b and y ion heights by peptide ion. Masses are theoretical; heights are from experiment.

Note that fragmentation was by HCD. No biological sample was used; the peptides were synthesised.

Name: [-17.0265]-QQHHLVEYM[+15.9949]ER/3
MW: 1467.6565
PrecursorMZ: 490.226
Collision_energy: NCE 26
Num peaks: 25
175.119 9 y1
226.102 1 y3(2+)
240.098 7 b2
257.611 9 b4(2+)
304.162 13 y2
307.634 16 y4(2+)
314.154 35 b5(2+)
363.688 50 b6(2+)
372.155 2 y5(2+)
377.157 8 b3
421.689 6 y6(2+)
428.209 64 b7(2+)
451.197 25 y3
509.741 7 b8(2+)
514.216 62 b4
546.761 12 y8(2+)
614.260 63 y4
627.300 61 b5
647.780 2 b10(2+)
726.368 19 b6
743.303 100 y5
842.371 15 y6
855.411 18 b7
955.455 3 y7
1018.474 2 b8

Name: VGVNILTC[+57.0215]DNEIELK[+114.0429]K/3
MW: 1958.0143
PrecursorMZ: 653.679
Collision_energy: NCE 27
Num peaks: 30
147.113 15 y1
157.097 13 b2
256.166 12 b3
370.208 20 b4
372.734 8 y5(2+)
389.251 30 y2
483.293 34 b5
494.277 3 y7(2+)
502.335 37 y3
596.377 19 b6
631.377 100 y4
631.806 19 y9(2+)
682.330 44 y10(2+)
697.424 4 b7
738.872 56 y11(2+)
744.461 70 y5
795.414 17 y12(2+)
852.435 27 y13(2+)
857.455 2 b8
873.504 22 y6
901.969 7 y14(2+)
930.480 24 y15(2+)
972.482 8 b9
987.547 14 y7
1086.525 10 b10
1102.574 16 y8
1215.567 21 b11
1262.604 15 y9
1363.652 19 y10
1476.736 6 y11

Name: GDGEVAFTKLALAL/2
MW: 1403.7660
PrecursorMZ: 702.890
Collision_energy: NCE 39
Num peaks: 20
132.102 82 y1
173.056 78 b2
203.139 91 y2
230.077 100 b3
316.223 5 y3
359.120 80 b4
387.260 2 y4
458.188 16 b5
529.225 15 b6
588.355 2 y11(2+)
628.439 12 y6
676.294 9 b7
729.487 9 y7
777.341 7 b8
876.555 5 y8
905.436 5 b9
947.592 4 y9
1018.520 17 b10
1089.557 24 b11
1202.642 2 b12

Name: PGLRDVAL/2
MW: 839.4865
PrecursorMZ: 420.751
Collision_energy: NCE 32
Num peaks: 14
132.102 34 y1
155.081 6 b2
203.139 13 y2
212.637 1 b4(2+)
270.150 100 b5(2+)
319.685 20 b6(2+)
355.203 9 b7(2+)
424.267 3 b4
539.294 40 b5
573.336 5 y5
638.362 37 b6
686.420 10 y6
709.399 42 b7
743.441 75 y7

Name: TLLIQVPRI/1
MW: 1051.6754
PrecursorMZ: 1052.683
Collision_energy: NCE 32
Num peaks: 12
215.139 41 b2
328.223 100 b3
385.256 63 y3
441.307 47 b4
484.324 17 y4
569.366 41 b5
612.383 15 y5
668.434 29 b6
725.467 10 y6
838.551 7 y7
921.588 24 b8
951.635 11 y8

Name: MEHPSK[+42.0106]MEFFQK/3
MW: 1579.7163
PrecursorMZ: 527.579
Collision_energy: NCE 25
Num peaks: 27
147.113 22 y1
261.090 14 b2
275.171 15 y2
285.158 9 y4(2+)
376.673 68 b6(2+)
398.149 26 b3
415.199 16 y6(2+)
422.240 33 y3
442.194 18 b7(2+)
500.252 10 y7(2+)
506.715 34 b8(2+)
569.308 83 y4
580.249 16 b9(2+)
582.234 7 b5
592.294 42 y9(2+)
653.783 5 b10(2+)
660.824 16 y10(2+)
698.351 100 y5
717.813 6 b11(2+)
725.345 66 y11(2+)
752.340 75 b6
829.391 67 y6
883.380 30 b7
999.497 5 y7
1012.423 22 b8
1159.491 9 b9
1183.582 12 y9

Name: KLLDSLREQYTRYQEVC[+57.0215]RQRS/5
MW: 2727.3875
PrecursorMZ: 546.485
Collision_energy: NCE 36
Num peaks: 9
106.050 22 y1
242.186 22 b2
390.210 11 y3
403.208 100 y6(2+)
531.759 11 y8(2+)
549.267 22 y12(3+)
591.953 67 y13(3+)
613.291 44 y9(2+)
634.967 33 y14(3+)